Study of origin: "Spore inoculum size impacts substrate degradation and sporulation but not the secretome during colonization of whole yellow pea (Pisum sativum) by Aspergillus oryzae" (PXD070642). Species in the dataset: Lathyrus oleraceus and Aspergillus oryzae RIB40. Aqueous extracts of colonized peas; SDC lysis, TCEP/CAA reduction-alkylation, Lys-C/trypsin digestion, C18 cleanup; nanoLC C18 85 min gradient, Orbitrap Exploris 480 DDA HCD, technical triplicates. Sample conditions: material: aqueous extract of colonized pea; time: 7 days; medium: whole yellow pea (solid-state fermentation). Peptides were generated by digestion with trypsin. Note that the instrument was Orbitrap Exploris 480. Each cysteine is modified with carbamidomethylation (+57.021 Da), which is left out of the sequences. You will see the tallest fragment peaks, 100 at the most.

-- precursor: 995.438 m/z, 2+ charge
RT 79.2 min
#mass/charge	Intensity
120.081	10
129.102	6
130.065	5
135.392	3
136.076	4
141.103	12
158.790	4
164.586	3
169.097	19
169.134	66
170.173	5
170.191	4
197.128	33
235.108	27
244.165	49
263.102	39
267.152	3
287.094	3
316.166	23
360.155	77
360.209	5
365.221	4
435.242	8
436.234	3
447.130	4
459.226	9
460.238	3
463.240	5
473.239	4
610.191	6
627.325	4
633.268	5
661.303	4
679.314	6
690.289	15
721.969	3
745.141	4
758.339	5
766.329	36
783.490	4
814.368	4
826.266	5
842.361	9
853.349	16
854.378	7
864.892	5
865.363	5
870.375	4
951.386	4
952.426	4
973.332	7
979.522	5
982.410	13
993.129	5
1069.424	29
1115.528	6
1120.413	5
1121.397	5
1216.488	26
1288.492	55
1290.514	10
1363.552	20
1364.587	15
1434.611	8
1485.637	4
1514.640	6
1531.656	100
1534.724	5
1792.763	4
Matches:
1. DFPVPAFFSEYGCNDPK - 99%
PTMs: only the fixed ones; Bond coverage: 13 of 16; Neutral mass: 1988.861 Da; Stretches of unproven order: D1-F2, N14-D15, P16-K17
Peak annotations:
* 1531.656 = y13+
* 360.155 = b3+
* 169.134 = internal-PV-CO
* 244.165 = y2+
* 263.102 = b2+
* 766.329 = y13++
* 197.128 = internal-PV
* 1069.424 = y9+
* 235.108 = a2+
* 1216.488 = y10+
* 316.166 = internal-PAF
* 1363.552 = y11+
* 169.097 = internal-PA
* 853.349 = y7+
* 690.289 = y6+
* 982.410 = y8+
* 141.103 = internal-PA-CO
* 120.081 = Imm-F
* 459.226 = b4+
* 1434.611 = y12+
* 129.102 = y1-H2O+
* 1514.640 = y13-NH3+
* 679.314 = internal-PAFFSE
* 633.268 = y5+
* 136.076 = Imm-Y
* 447.130 = internal-GCND
* 473.239 = y4+
* 365.221 = internal-PVPA
* 627.325 = b6+